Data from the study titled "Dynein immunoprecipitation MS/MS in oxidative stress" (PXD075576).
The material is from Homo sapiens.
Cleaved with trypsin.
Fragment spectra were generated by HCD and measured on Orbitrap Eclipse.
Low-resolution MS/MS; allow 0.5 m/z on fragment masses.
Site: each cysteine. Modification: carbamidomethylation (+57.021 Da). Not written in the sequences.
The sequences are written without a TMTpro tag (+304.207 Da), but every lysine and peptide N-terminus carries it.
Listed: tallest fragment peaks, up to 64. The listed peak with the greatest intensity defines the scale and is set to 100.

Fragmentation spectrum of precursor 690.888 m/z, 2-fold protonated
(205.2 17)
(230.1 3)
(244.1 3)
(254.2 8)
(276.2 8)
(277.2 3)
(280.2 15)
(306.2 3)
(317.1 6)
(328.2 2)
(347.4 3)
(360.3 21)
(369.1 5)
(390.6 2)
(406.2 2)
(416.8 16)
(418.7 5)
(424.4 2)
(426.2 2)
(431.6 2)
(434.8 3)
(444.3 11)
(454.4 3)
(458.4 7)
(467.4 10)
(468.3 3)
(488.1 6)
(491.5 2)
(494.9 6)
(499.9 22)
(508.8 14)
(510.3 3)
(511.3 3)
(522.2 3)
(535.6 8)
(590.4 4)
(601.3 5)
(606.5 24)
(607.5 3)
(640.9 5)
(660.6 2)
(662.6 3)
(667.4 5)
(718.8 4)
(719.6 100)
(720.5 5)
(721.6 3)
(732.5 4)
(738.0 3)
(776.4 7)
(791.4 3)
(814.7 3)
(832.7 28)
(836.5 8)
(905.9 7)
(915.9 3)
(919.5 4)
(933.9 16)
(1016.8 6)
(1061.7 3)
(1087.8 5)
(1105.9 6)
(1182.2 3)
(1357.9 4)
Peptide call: ETALLTTAAW - very strong
Modified residues: only the fixed ones | Molecular formula: C57[13C]7H102N12[15N]2O19 | Theoretical neutral mass: 1379.7621 Da | Intensity explained: 47% | Bonds covered: 8 of 9 | Source protein: Scavenger receptor cysteine-rich domain-containing group B protein (SSC4D, Q8WTU2) | Location: 326-335
What each peak is: y1 205.2, y2 276.2, y3 347.4, b2 535.6, b3 606.5, b3 iso1 607.5, y6 662.6, b4 719.6, b4 iso1 720.5, b5-H2O 814.7, b5 832.7, b6-H2O 915.9, b6 933.9, b7-H2O 1016.8, b8-H2O 1087.8, b8 1105.9